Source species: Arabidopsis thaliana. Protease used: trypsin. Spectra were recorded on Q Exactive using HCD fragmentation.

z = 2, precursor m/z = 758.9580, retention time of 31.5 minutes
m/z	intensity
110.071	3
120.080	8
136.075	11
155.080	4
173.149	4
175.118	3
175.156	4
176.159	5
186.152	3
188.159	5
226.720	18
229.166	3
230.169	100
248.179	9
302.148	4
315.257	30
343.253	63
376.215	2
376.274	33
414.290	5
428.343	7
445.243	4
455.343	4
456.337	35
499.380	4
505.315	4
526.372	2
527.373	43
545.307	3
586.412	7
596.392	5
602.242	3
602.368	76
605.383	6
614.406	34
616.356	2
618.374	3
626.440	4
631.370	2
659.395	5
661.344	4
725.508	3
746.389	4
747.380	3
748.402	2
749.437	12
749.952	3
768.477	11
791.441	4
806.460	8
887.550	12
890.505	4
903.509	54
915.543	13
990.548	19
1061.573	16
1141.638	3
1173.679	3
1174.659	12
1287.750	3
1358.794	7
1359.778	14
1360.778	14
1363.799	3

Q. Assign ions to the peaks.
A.
ion	m/z
tag ion	230.17
y3	602.37
b1	343.25
y6	903.51
b3	527.37
b2	456.34
b4	614.41
y1	376.27
a1	315.26
y7	990.55
y8	1061.57
b7	915.54
y4	749.44
a7	887.55
y9	1174.66
b6	768.48
Imm-F	120.08
y5	806.46
a2	428.34
a4	586.41
b4-H2O	596.39
a3	499.38
internal PGF	302.15
internal PG	155.08
y2	505.32
b9	1141.64
parent-H2O^2+	749.95

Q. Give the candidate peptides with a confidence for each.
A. [+229.1629]-LIASPGFPEK[+229.1629] [very strong]

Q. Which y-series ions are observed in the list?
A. y1, y2, y3, y4, y5, y6, y7, y8 and y9.

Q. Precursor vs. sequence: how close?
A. The theoretical value, m/z 758.9606, yields a relative error of -3.4 ppm.

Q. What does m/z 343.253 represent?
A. The peak at m/z 343.253 is b1: the first residue (L), charge 1+.